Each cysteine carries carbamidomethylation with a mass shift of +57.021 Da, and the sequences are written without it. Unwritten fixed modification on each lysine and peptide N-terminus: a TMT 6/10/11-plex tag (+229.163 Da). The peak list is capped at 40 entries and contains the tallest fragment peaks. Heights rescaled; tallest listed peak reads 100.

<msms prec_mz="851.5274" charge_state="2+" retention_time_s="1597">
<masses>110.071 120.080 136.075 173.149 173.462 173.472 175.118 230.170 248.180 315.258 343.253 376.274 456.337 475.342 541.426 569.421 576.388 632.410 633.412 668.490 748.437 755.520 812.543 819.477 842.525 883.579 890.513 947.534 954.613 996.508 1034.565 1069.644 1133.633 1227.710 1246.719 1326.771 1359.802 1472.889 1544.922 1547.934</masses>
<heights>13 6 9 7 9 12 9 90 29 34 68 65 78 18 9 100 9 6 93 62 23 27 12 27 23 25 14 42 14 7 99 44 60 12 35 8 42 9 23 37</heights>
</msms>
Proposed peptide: ILLVSGAADGTVK (prob. 99%)
Modified residues: only the fixed ones
Chemical formula: C71[13C]8H138N16[15N]2O22
Error: -2.3 ppm
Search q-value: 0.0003
Protein: Striatin N-terminal domain-containing protein (CTHT_0007560, G0RYQ9)
Protein positions: 560-572
Species: Chaetomium thermophilum
Measured neutral mass: 1701.040 Da
Identified fragments: tag ion 230.170, a1 315.258, b1 343.253, y1 376.274, b2 456.337, y2 475.342, a3 541.426, b3 569.421, y3 576.388, y4 633.412, b4 668.490, y5 748.437, b5 755.520, b6 812.543, y6 819.477, precursor-H2O++ 842.525, b7 883.579, y7 890.513, y8 947.534, b8 954.613, y9 1034.565, b9 1069.644, y10 1133.633, b11 1227.710, y11 1246.719, b12 1326.771, y12 1359.802

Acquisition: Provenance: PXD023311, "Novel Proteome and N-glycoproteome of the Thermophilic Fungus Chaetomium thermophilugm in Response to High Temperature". The sample was prepared from Thermochaetoides thermophila. Sample details: strain: CGMCC 3.17990; material: mycelium; medium: CCM medium; time: 3 days growth; temperature: 30, 50 and 55 °C mixed in one TMT set; fraction: 18. Digestion protease: trypsin. MS2 spectra: HCD, acquired on Q Exactive Plus.